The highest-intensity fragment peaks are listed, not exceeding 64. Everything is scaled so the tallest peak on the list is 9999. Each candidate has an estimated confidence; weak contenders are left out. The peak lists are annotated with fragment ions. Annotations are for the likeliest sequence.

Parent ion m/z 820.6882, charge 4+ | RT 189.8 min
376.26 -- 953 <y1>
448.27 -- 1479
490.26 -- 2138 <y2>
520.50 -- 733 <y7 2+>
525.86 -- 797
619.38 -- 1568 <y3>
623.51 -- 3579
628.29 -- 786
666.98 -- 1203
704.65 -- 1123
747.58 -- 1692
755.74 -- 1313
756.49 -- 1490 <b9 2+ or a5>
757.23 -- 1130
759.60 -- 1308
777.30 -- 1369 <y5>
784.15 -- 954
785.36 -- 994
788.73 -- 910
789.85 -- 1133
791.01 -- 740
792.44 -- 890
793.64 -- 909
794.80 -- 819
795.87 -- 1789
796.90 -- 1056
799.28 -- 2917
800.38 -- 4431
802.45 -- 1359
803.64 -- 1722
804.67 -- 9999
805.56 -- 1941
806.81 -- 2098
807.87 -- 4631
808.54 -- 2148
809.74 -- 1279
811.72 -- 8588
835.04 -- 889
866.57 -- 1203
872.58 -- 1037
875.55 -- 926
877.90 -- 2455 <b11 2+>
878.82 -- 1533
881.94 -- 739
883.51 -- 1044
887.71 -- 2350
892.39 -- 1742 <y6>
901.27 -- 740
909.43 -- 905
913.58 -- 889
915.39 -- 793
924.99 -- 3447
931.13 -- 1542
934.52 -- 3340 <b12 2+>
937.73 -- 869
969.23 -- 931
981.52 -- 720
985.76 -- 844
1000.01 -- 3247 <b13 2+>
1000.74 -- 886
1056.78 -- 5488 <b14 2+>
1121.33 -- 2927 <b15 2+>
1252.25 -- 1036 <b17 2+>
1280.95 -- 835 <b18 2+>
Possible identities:
#1 (+229.16)-LNVVEQEK(+229.16)IDQLMIEM(+15.99)DGTENK(+229.16) (98%)
Precursor error: -3.3 ppm
Intensity explained: 25%
Bond coverage: 11 of 21
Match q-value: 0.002
Residues whose order the peaks leave open: L1-Q11

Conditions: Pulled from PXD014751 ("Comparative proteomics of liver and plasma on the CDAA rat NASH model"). Species: Rattus norvegicus. Proteolysis was carried out with trypsin. Instrument: Orbitrap Fusion Lumos, CID. Fragment tolerance: 0.5 m/z.